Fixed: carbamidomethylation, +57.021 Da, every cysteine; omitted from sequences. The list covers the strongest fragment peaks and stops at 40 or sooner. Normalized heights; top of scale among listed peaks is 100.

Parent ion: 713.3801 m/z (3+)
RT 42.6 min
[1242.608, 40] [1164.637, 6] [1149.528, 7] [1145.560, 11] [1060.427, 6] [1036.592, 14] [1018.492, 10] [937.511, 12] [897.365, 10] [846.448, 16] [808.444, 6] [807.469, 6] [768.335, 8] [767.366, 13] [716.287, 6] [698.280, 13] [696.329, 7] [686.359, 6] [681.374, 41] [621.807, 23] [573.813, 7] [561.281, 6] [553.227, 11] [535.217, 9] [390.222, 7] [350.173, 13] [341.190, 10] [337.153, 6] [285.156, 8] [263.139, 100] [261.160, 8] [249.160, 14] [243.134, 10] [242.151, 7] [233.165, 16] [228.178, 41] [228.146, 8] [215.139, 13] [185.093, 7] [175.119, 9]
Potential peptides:
  LENGLLQKPPMGWLAWER	fair
Observed mass: 2137.118 Da
Annotation: {"175.119": "y1", "215.139": "a2", "243.134": "b2", "561.281": "y4", "621.807": "y10^2", "1145.560": "y9", "1242.608": "y10"}

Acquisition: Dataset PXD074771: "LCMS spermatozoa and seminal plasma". Biological source: Equus caballus. Sample conditions: material: spermatozoa (semen pellet). Protein cleavage by trypsin. The peptide ions were fragmented by HCD; the mass spectrometer was Q Exactive HF.